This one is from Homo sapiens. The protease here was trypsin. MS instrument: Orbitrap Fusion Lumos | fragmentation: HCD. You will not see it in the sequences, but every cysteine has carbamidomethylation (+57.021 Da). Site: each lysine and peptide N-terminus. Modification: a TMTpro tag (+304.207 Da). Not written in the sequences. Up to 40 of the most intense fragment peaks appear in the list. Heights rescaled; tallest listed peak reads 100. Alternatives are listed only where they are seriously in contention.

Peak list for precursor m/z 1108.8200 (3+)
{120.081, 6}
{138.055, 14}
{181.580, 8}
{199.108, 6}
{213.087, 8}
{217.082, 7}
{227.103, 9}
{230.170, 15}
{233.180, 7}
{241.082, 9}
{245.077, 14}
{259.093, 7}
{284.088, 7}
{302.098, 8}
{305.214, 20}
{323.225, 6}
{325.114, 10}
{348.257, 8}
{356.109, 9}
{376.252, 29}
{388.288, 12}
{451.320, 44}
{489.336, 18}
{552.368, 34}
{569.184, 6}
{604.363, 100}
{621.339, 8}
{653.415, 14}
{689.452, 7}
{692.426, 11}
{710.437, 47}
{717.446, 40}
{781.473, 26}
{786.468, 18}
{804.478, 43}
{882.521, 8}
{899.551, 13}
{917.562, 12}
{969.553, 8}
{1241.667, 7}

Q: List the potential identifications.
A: ALDISLS[Phospho]S[Phospho]GEEDEGDEEDSTAGTTK - 0.95

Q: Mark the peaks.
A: b3+ (604.363), y4+ (710.437), y1+ (451.320), b5+ (804.478), b4+ (717.446), y2+ (552.368), b1+ (376.252), y5+ (781.473), tag ion (305.214), b2+ (489.336), b5-H2O+ (786.468), internal-ED (245.077), y3+ (653.415), b6-H2O+ (899.551), b6+ (917.562), y4-H2O+ (692.426), internal-EE-H2O (241.082), y6+ (882.521), a1+ (348.257), y7+ (969.553), internal-DEG (302.098), a4+ (689.452), internal-EE (259.093), internal-ED-CO (217.082), internal-DEG-H2O (284.088)